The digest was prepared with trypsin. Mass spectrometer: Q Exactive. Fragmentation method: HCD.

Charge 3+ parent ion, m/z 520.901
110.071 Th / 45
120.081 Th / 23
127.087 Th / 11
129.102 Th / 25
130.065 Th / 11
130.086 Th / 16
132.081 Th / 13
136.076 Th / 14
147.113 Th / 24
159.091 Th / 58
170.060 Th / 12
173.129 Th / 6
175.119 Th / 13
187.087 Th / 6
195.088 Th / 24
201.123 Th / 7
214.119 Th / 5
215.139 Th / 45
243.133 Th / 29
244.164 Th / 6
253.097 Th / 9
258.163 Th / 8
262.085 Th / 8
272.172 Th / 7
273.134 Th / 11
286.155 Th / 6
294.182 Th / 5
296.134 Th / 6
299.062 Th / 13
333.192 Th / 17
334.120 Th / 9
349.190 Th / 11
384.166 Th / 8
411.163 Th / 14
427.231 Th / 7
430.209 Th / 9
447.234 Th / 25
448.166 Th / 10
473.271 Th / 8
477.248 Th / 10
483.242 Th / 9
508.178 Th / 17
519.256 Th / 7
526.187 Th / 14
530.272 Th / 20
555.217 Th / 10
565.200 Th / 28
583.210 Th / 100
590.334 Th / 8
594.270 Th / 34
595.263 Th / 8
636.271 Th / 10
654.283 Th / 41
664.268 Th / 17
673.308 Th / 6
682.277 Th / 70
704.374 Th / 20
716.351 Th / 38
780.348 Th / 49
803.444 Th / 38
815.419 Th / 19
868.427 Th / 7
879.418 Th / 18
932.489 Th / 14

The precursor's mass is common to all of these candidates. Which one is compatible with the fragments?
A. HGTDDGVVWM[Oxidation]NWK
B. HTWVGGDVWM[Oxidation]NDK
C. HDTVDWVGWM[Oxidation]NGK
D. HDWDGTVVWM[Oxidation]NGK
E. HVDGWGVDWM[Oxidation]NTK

A
Matched b and y ions: 12 for A, 1 for B, 2 for C, 2 for D and 2 for E.

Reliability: firm
Annotated peaks: y1 +K 147.113, y2 +W 333.192, y3 +N 447.234, y4 +M[Oxidation] 594.270, y5 +W 780.348, y6 +V 879.418, b2 +HG 195.088, b3 +T 296.134, b4 +D 411.163, b5 +D 526.187, b6 +G 583.210, b7 +V 682.277, y1-H2O 129.102, y1-NH3 130.086, y3-NH3 430.209, y4-CH4SO 530.272, y5-CH4SO 716.351, y6-CH4SO 815.419, b5-H2O 508.178, b6-H2O 565.200, b7-H2O 664.268, a6 555.217, a7 654.283, internal M[Oxidation]N 262.085, internal VW 286.155, internal WM[Oxidation] 334.120, internal WM[Oxidation]N 448.166, immonium H 110.071, immonium W 159.091